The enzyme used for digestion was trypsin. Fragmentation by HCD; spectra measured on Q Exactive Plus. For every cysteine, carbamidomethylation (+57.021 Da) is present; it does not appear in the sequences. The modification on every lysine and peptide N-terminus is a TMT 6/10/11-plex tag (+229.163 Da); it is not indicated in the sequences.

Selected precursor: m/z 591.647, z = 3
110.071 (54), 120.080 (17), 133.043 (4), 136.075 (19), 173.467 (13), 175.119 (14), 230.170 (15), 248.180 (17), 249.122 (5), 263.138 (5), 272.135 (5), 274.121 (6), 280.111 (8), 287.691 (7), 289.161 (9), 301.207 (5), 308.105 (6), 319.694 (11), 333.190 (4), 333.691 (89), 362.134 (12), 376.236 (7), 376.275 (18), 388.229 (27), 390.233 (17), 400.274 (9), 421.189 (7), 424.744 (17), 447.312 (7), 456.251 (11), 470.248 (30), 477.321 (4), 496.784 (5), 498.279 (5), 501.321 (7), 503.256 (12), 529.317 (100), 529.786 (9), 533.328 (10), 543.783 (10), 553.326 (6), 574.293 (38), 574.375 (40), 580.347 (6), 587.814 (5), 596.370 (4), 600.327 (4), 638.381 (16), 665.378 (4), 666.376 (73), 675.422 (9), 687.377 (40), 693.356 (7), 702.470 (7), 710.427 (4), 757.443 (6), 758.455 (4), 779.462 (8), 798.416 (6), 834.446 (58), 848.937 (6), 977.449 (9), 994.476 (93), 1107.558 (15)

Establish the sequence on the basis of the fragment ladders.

The neutral mass of the precursor (m/z 591.647, 3+) is 1771.919 Da.

Start at 19.018 (water plus a proton) and follow the y series from the C-terminus:
y1 175.119: +156.101 = R
y2 289.161: +114.042 = N
y3 388.229: +99.068 = V
y4 503.256: +115.027 = D
y5 574.293: +71.037 = A
y6 687.377: +113.084 = L/I
y7 834.446: +147.069 = F
y8 994.476: +160.030 = C(+57.02)
y9 1107.558: +113.082 = L/I
The last y ion falls 665.37 short of MH+, which corresponds to a gap, not read here

b ladder, starting at 1.007 for a proton, read from the N-terminus:
b1 301.207: +300.200 = A with the terminal +229.16
b2 400.274: +99.067 = V
b3 529.317: +129.043 = E
b4 666.376: +137.059 = H
b5 779.462: +113.086 = L/I

The peptide in the match is AVEHICFLADVNR, at 1771.924 Da by calculation. The ladders do not distinguish L from I.

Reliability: 0.99
Annotation: 110.071 is imm. H, 120.080 is imm. F, 133.043 is imm. C(cam), 175.119 is y1, 230.170 is cleaved tag, 272.135 is y2-NH3, 274.121 is IC internal, 280.111 is CF-CO internal, 289.161 is y2, 301.207 is b1, 308.105 is CF internal, 333.691 is b4++, 388.229 is y3, 390.233 is b5++, 400.274 is b2, 421.189 is ICF internal, 470.248 is b6++, 501.321 is a3, 503.256 is y4, 529.317 is b3, 543.783 is b7++, 574.293 is y5, 600.327 is b8++, 638.381 is a4, 666.376 is b4, 687.377 is y6, 693.356 is b10++, 779.462 is b5, 834.446 is y7, 977.449 is y8-NH3, 994.476 is y8, 1107.558 is y9